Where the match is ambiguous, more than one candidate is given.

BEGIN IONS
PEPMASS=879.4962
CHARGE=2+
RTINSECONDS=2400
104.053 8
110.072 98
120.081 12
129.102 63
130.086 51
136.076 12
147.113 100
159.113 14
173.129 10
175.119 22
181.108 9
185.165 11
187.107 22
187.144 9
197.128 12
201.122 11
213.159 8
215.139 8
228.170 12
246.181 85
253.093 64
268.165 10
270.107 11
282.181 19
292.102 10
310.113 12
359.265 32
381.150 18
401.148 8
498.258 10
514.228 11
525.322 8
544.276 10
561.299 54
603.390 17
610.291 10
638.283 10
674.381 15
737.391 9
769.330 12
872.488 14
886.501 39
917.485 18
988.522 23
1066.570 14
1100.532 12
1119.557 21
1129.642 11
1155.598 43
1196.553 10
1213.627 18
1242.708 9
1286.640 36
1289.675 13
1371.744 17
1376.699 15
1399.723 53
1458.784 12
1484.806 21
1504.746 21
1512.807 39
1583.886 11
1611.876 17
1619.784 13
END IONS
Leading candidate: unassigned
Neutral mass: 1756.978 Da

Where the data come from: Sample origin: Prorocentrum donghaiense. Metaproteomic comparison of field-collected cells of the bloom-forming marine dinoflagellate Prorocentrum donghaiense at non-bloom, mid-bloom and late-bloom stages, asking how high biomass growth is sustained under low CO2 and inorganic nutrients. The deposited runs appear to be high-pH fractions of peptide samples. Experimental condition: material: cells (field phytoplankton); setting: coastal sea, dinoflagellate bloom area; extract: tryptic peptides, high-pH reversed-phase fraction. The proteins were cleaved with trypsin. Acquired on Q Exactive HF with HCD.